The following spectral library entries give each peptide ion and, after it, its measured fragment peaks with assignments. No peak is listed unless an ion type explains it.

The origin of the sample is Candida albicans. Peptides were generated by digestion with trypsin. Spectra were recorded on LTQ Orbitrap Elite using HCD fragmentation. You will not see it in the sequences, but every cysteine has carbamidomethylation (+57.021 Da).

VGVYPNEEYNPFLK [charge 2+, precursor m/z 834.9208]
{"mz": 129.103, "int": 0.146} (a2)
{"mz": 130.087, "int": 0.080} (y1-NH3)
{"mz": 136.077, "int": 1.000} (immonium Y)
{"mz": 147.114, "int": 0.162} (y1)
{"mz": 157.098, "int": 0.260} (b2)
{"mz": 212.104, "int": 0.224} (int. PN)
{"mz": 217.134, "int": 0.060} (int. PF-CO)
{"mz": 228.172, "int": 0.064} (a3)
{"mz": 235.146, "int": 0.129} (int. VY-CO)
{"mz": 245.129, "int": 0.098} (int. PF)
{"mz": 256.167, "int": 0.920} (b3)
{"mz": 260.198, "int": 0.181} (y2)
{"mz": 263.141, "int": 0.079} (int. VY)
{"mz": 320.163, "int": 0.104} (int. GVY)
{"mz": 341.148, "int": 0.139} (int. PNE)
{"mz": 358.215, "int": 0.052} (int. PFL)
{"mz": 359.173, "int": 0.061} (int. NPF)
{"mz": 470.191, "int": 0.124} (int. PNEE)
{"mz": 504.321, "int": 0.469} (y4)
{"mz": 625.811, "int": 0.415} (y10++)
{"mz": 633.255, "int": 0.085} (int. PNEEY)
{"mz": 707.341, "int": 0.136} (y11++)
{"mz": 747.297, "int": 0.156} (int. PNEEYN)
{"mz": 781.431, "int": 0.189} (y6)
{"mz": 1039.513, "int": 0.151} (y8)
{"mz": 1153.558, "int": 0.217} (y9)
{"mz": 1233.596, "int": 0.054} (y10-NH3)
{"mz": 1250.615, "int": 0.870} (y10)
{"mz": 1413.667, "int": 0.097} (y11)
Chance of being right: 0.99

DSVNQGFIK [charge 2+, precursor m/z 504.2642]
{"mz": 120.082, "int": 0.313} (immonium F)
{"mz": 129.103, "int": 0.521} (y1-H2O)
{"mz": 130.087, "int": 0.448} (y1-NH3)
{"mz": 147.114, "int": 0.746} (y1)
{"mz": 175.073, "int": 0.881} (a2)
{"mz": 185.056, "int": 0.157} (b2-H2O)
{"mz": 203.067, "int": 0.496} (b2)
{"mz": 243.111, "int": 0.315} (int. NQ)
{"mz": 260.199, "int": 0.294} (y2)
{"mz": 284.126, "int": 0.312} (b3-H2O)
{"mz": 300.132, "int": 0.286} (int. NQG)
{"mz": 407.267, "int": 0.132} (y3)
{"mz": 447.202, "int": 0.212} (int. NQGF)
{"mz": 464.289, "int": 0.408} (y4)
{"mz": 575.326, "int": 0.144} (y5-NH3)
{"mz": 592.351, "int": 0.157} (y5)
{"mz": 689.368, "int": 0.193} (y6-NH3)
{"mz": 706.392, "int": 1.000} (y6)
{"mz": 805.461, "int": 0.284} (y7)
Chance of being right: 0.99